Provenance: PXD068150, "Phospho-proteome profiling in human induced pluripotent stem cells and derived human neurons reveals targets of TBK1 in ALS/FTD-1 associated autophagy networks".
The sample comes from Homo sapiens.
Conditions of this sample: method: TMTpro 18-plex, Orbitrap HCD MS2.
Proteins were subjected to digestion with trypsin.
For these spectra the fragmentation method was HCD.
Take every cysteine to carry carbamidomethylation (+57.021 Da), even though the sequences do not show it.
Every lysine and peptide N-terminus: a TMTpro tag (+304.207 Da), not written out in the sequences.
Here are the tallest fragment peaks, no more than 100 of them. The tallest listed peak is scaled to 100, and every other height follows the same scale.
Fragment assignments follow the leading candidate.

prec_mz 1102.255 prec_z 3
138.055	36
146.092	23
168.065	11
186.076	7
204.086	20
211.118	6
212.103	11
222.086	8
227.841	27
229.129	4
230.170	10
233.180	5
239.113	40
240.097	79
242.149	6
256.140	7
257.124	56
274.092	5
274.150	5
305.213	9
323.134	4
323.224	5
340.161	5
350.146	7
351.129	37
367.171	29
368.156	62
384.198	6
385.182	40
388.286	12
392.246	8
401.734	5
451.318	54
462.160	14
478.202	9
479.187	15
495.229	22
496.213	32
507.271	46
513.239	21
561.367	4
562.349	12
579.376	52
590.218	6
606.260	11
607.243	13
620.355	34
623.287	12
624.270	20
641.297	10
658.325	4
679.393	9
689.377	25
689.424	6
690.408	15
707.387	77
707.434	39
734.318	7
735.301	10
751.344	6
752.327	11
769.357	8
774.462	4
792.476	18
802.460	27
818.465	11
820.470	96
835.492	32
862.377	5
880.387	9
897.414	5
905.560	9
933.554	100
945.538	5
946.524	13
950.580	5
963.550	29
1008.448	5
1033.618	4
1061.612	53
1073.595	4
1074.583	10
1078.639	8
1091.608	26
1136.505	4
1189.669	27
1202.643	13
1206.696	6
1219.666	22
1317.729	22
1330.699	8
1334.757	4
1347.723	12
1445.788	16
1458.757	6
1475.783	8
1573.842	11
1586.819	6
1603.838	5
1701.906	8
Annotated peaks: 579.38 is y2 +KQ, 707.43 is y3 +Q, 835.49 is y4 +Q, 963.55 is y5 +Q, 1091.61 is y6 +Q, 1219.67 is y7 +Q, 1347.72 is y8 +Q, 1475.78 is y9 +Q, 1603.84 is y10 +Q, 392.25 is b1 +S, 507.27 is b2 +D, 620.36 is b3 +L, 707.39 is b4 +S, 820.47 is b5 +L, 933.55 is b6 +I, 1061.61 is b7 +Q, 1189.67 is b8 +Q, 1317.73 is b9 +Q, 1445.79 is b10 +Q, 1573.84 is b11 +Q, 1701.91 is b12 +Q, 561.37 is y2-H2O, 562.35 is y2-NH3, 689.42 is y3-H2O, 690.41 is y3-NH3, 818.47 is y4-NH3, 946.52 is y5-NH3, 1074.58 is y6-NH3, 1202.64 is y7-NH3, 1330.70 is y8-NH3, 1458.76 is y9-NH3, 1586.82 is y10-NH3, 689.38 is b4-H2O, 802.46 is b5-H2O, 679.39 is a4, 792.48 is a5, 905.56 is a6, 1033.62 is a7, 229.13 is internal QQ-CO, 242.15 is internal IQ, 257.12 is internal QQ, 385.18 is internal QQQ, 513.24 is internal QQQQ, 305.21 is whole tag
Candidate: SDLSLIQQQQQQQQQQQQQQKQ (confidence 0.99)
PTMs: only the fixed ones
Explained intensity: 57%
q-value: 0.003
Species: Homo sapiens
Measured neutral mass: 3303.743 Da
Residues the ladder does not order: K21-Q22